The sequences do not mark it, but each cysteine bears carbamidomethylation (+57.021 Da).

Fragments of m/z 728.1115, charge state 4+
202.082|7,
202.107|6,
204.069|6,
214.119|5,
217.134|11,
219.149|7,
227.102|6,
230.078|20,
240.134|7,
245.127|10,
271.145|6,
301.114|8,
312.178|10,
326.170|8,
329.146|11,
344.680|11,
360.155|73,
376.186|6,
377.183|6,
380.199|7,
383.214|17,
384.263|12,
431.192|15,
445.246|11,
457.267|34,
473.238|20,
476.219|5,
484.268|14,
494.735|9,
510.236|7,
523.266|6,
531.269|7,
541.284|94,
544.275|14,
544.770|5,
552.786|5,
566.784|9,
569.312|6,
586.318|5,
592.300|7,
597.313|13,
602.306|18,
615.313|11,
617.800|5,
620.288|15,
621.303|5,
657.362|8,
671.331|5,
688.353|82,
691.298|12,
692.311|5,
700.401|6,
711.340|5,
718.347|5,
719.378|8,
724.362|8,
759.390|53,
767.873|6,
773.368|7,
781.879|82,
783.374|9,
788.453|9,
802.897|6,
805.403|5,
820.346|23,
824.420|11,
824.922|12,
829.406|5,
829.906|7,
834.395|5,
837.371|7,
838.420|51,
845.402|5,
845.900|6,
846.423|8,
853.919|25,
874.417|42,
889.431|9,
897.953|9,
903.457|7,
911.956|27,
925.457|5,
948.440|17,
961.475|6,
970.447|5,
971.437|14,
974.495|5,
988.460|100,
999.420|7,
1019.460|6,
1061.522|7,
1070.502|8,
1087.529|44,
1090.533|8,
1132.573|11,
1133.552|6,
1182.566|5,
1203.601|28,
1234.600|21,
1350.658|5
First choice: NDKDFAEKLAAPFDLFVNDAFGTAHR - 99%
Calculated monoisotopic mass: 2908.4144 Da; Share of listed intensity explained: 78%; Cleavages seen: 20 of 25; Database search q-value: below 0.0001; Protein's organism: Ectocarpus siliculosus; Order not shown by the fragments: N1-D2, K3-A6, H25-R26
Fragment assignments: 312.178 (y(2)); 383.214 (y(3)); 484.268 (y(4)); 541.284 (y(5)); 271.145 (y(5)^2); 688.353 (y(6)); 344.680 (y(6)^2); 759.390 (y(7)); 380.199 (y(7)^2); 874.417 (y(8)); 988.460 (y(9)); 494.735 (y(9)^2); 1087.529 (y(10)); 544.275 (y(10)^2); 1234.600 (y(11)); 617.800 (y(11)^2); 805.403 (y(14)^2); 853.919 (y(15)^2); 889.431 (y(16)^2); 230.078 (b(2)); 691.298 (b(6)); 820.346 (b(7)); 948.440 (b(8)); 1061.522 (b(9)); 531.269 (b(9)^2); 1132.573 (b(10)); 566.784 (b(10)^2); 1203.601 (b(11)); 602.306 (b(11)^2); 724.362 (b(13)^2); 781.879 (b(14)^2); 838.420 (b(15)^2); 911.956 (b(16)^2); 961.475 (b(17)^2); 523.266 (y(5)-H2O); 671.331 (y(6)-NH3); 970.447 (y(9)-H2O); 971.437 (y(9)-NH3); 1070.502 (y(10)-NH3); 845.402 (y(15)-NH3^2); 773.368 (b(14)-NH3^2); 829.406 (b(15)-H2O^2); 829.906 (b(15)-NH3^2); 202.082 (a(2)); 214.119 (internal VN); 217.134 (internal PF-CO); 240.134 (internal AAP); 245.127 (internal PF); 301.114 (internal NDA); 329.146 (internal VND); 360.155 (internal PFD); 376.186 (internal FDL); 377.183 (internal AFGT); 384.263 (internal KLAA); 431.192 (internal APFD); 473.238 (internal PFDL); 719.378 (internal PFDLFV); 845.900 (y(15)-NH3^2 13C)

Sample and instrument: Sample origin: Ectocarpus siliculosus. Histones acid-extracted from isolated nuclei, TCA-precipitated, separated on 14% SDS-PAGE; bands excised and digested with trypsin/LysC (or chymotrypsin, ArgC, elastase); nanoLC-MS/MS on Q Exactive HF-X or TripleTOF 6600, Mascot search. The digestion used trypsin. How were the spectra acquired? On Q Exactive HF-X, using HCD.